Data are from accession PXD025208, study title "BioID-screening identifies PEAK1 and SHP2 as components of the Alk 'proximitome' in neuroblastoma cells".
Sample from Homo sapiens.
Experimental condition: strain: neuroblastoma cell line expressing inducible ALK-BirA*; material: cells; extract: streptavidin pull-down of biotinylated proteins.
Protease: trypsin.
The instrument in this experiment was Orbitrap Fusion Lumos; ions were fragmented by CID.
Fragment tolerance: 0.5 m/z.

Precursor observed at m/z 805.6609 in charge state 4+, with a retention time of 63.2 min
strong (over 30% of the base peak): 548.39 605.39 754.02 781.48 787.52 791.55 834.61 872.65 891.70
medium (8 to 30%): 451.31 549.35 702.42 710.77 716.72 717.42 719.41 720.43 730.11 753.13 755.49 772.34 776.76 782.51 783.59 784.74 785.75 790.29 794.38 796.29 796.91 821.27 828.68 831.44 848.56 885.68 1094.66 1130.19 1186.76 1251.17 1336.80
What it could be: {"THTDSSEK(+304.21)ELEPEAAEEALENGPK(+304.21)": "90%"}
Modified residues: a TMTpro tag on K8 and a TMTpro tag on K24; Monoisotopic mass: 3218.6076 Da; Intensity explained: 70%; Bonds covered: 7 of 23; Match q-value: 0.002; Protein match: Golgi resident protein GCP60 (ACBD3, Q9H3P7); Protein positions: 340-363; Neutral mass: 3218.614 Da; Residues the ladder does not order: T1-E17
Explained peaks:
  891.70 b22(3+)
  834.61 b20(3+)
  548.39 y2
  781.48 y12(2+) or b11(2+)
  872.65 b21(3+)
  791.55 b19(3+)
  754.02 b18(3+)
  605.39 y3
  831.44 y5-NH3
  719.41 y4
  1130.19 b18(2+)
  702.42 y4-NH3
  1186.76 b19(2+)
  1251.17 b20(2+)
  716.72 b10(2+) or y11(2+)
  451.31 y1
  1336.80 b22(2+)
  549.35 y2 13C
  720.43 y4 13C
  848.56 y5
  1094.66 b17(2+)